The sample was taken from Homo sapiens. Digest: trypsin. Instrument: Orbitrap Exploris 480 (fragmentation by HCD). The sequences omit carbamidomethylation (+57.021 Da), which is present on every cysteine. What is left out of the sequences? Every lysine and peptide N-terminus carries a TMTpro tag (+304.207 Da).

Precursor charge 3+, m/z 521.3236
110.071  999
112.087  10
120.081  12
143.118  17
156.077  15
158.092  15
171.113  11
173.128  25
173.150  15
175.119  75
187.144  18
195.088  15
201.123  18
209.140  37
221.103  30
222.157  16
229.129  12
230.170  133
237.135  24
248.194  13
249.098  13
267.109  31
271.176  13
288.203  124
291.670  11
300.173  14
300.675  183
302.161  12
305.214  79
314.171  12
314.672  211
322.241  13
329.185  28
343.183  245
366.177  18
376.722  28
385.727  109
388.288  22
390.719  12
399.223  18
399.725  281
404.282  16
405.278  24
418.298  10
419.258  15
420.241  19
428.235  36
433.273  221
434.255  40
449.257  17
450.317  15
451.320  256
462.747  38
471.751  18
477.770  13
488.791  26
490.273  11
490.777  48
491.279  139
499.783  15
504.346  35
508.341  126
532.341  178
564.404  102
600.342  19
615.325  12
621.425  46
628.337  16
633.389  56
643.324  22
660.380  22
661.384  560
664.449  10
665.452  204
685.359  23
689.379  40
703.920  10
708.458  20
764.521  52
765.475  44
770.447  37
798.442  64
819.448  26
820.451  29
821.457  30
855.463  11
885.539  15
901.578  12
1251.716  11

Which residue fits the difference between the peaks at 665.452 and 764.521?
The peaks are 99.069 apart, matching valine (V) with residue mass 99.068.

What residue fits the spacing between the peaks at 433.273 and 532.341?
The gap equals 99.068 and corresponds to valine (V), which has a residue mass of 99.068.

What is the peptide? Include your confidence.
QVEHVTIK (confidence 0.99)

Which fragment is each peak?
110.071 → Imm-H
173.128 → internal VT-CO
201.123 → internal VT
209.140 → internal HV-CO
237.135 → internal HV
249.098 → internal EH-H2O
267.109 → internal EH
305.214 → tag ion
366.177 → internal VEH
390.719 → b4-H2O^2
399.725 → b4^2
405.278 → a1
433.273 → b1
449.257 → b5^2
451.320 → y1
490.777 → b6-H2O^2
499.783 → b6^2
504.346 → a2
532.341 → b2
564.404 → y2
633.389 → a3
661.384 → b3
665.452 → y3
764.521 → y4
770.447 → a4
798.442 → b4
901.578 → y5
Likely co-fragmented peptide: EGHGLGSLGK [z=3] - b2 491.279, y2 508.341, y3 621.425, b3 628.337, b4 685.359, y4 708.458, y5 765.475, b6 855.463